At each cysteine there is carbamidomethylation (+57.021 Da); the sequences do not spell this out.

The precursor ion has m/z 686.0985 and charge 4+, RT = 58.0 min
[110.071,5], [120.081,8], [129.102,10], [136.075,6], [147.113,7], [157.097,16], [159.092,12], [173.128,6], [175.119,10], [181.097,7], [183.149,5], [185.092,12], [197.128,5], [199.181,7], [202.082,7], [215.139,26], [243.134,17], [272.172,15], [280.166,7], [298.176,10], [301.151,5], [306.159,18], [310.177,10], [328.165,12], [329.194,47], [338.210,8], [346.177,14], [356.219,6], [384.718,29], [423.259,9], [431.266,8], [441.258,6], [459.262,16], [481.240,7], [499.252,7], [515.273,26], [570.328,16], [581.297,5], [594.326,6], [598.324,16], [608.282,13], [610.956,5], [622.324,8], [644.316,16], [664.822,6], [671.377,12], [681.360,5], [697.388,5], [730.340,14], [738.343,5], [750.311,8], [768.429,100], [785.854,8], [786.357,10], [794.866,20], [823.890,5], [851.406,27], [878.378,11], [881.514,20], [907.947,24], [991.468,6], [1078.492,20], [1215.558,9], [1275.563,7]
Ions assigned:
m/z 110.071: imm H
m/z 175.119: y(1)+
m/z 306.159: y(2)+
m/z 338.210: internal-EIL-H2O
m/z 356.219: internal-EIL
m/z 608.282: y(10)++
m/z 664.822: y(11)++
m/z 730.340: y(12)++
m/z 750.311: y(6)+
m/z 785.854: y(13)-H2O++
m/z 786.357: y(13)-NH3++
m/z 794.866: y(13)++
m/z 851.406: y(14)++
m/z 878.378: y(7)+
m/z 907.947: y(15)++
m/z 991.468: y(8)+
m/z 1078.492: y(9)+
m/z 1215.558: y(10)+
Call: AVEQEKEILLEMIHSIQNSQDMR (prob. 0.99)
PTMs: none | Calculated mass: 2740.3524 Da | Mass error: +4.6 ppm | Explained intensity: 27% | Cleavages seen: 12 of 22 | Organism: Homo sapiens

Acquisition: The sample material stems from Homo sapiens. Fragmented using HCD.